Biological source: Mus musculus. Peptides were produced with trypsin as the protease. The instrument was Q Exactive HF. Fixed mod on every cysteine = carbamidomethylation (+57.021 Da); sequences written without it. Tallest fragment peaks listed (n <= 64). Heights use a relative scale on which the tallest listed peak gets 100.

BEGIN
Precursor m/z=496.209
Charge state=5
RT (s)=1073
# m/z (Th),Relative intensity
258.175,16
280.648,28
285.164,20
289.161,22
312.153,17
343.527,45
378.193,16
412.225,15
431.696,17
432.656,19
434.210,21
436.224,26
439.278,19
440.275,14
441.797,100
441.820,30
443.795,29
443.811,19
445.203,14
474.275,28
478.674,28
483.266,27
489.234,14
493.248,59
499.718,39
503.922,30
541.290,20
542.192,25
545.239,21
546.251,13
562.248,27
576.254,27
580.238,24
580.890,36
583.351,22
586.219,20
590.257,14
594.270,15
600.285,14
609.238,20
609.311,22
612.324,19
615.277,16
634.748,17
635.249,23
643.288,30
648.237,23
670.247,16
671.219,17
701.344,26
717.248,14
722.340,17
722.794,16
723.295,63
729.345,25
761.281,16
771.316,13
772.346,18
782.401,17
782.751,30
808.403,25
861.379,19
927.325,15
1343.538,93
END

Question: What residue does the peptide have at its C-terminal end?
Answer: That is arginine (R).

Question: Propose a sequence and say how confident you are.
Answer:
#1 ARGPTCNEFTGQCHCHAGFGGR	almost certain, 99%

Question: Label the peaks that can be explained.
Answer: {"1343.538": "y12", "493.248": "y5", "499.718": "y9(2+)", "643.288": "b6", "483.266": "b5", "436.224": "y4", "701.344": "y7", "635.249": "y11-NH3(2+)", "289.161": "y3", "285.164": "b3", "861.379": "y8", "722.794": "y13(2+)", "412.225": "internal RGPT"}

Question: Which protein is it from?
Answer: Laminin subunit beta-2 (Lamb2, Q61292), residues 1103 to 1124.

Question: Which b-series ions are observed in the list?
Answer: b3, b5 and b6.

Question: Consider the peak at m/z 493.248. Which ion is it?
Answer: m/z 493.248: y5, the last 5 residues (GFGGR), charge 1+.